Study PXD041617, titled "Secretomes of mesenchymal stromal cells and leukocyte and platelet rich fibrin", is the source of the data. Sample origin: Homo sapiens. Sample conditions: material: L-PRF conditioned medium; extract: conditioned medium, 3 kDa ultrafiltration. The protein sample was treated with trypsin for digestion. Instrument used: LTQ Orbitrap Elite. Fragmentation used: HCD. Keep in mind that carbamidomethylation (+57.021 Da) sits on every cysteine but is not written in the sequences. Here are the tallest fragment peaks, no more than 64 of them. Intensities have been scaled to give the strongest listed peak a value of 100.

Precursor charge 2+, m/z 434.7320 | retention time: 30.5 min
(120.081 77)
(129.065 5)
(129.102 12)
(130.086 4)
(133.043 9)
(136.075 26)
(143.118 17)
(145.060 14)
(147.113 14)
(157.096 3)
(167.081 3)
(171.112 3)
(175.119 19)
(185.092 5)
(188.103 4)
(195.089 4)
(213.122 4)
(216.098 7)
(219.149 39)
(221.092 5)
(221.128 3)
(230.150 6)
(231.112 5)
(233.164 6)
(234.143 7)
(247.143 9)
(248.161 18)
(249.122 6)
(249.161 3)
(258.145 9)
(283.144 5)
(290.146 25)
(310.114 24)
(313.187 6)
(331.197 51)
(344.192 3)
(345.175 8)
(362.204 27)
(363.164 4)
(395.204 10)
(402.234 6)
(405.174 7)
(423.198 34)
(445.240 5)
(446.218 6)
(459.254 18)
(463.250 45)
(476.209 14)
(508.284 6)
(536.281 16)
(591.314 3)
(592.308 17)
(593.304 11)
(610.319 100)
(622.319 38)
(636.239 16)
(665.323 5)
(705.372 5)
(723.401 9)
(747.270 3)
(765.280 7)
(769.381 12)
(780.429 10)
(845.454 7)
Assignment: VFYGAPSK
Conf.: 99%
Elemental formula: C42H61N9O11; Calculated monoisotopic mass: 867.4491 Da; Precursor mass error: +0.5 ppm; Bonds covered: 7 of 7; Order not shown by the fragments: none
Fragment annotation: 120.08 = Imm-F; 331.20 = y3; 219.15 = a2; 622.32 = y6; 136.08 = Imm-Y; 459.25 = y5; 147.11 = y1; 129.10 = y1-H2O; 769.38 = y7; 247.14 = b2; 234.14 = y2; 402.23 = y4; 313.19 = y3-H2O; 130.09 = y1-NH3; 221.13 = y5-H2O^2+